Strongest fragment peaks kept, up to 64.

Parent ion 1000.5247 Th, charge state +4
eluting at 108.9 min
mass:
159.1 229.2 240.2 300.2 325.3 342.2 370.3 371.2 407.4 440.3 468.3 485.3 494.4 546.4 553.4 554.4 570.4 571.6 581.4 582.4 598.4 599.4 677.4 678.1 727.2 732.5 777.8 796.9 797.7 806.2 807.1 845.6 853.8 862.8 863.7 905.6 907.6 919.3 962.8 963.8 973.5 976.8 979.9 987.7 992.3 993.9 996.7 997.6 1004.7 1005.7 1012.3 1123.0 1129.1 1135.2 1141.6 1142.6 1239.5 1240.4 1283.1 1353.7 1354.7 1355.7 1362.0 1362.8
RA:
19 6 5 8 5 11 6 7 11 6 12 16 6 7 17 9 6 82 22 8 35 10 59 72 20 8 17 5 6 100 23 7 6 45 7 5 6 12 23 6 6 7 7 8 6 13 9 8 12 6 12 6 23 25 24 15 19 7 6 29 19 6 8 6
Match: LDAANLPPLVSWGTSPEDIVSILGTVPDPAQIADENKR (99%)
Modifications: none
Molecular formula: C177H284N46O59
Calculated monoisotopic mass: 3998.0637 Da
Mass error: +1.5 ppm
Matched intensity: 66%
Backbone bonds with an ion: 22 of 37
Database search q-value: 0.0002
Protein: 3-isopropylmalate dehydratase large subunit (leuC, B7KRK4)
Protein's organism: Methylorubrum extorquens
Neutral mass: 3998.070 Da
Annotated peaks:
m/z 806.2: y15^2
m/z 571.6: y10^2
m/z 677.4: b7-18 or y12^2
m/z 862.8: y16^2
m/z 598.4: b6
m/z 1353.7: y12
m/z 1141.6: y10
m/z 962.8: y18^2
m/z 581.4: b6-17
m/z 727.2: y13^2
m/z 1354.7: y12 13C
m/z 159.1: imm. W
m/z 1239.5: y23^2
m/z 777.8: y14^2
m/z 485.3: b5
m/z 1142.6: y10 13C
m/z 1012.3: y19^2
m/z 468.3: b5-17
m/z 1004.7: b10
m/z 919.3: y17^2
m/z 599.4: b6 13C
m/z 1362.0: y26^2
m/z 300.2: b3
m/z 732.5: y6
m/z 582.4: b6-17 13C
m/z 845.6: y7
m/z 546.4: y4
m/z 371.2: b4
m/z 570.4: a6
m/z 1005.7: b10 13C
m/z 229.2: b2
m/z 973.5: y8
m/z 905.6: b9

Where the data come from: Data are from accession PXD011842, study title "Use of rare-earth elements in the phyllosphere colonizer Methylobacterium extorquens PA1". Sample source (organism): Methylorubrum extorquens PA1. Recorded for this sample: strain: PA1; material: bacterial cells. Digestion of the proteins employed trypsin. Setup: Orbitrap Fusion, HCD. Fragment tolerance: 0.5 m/z.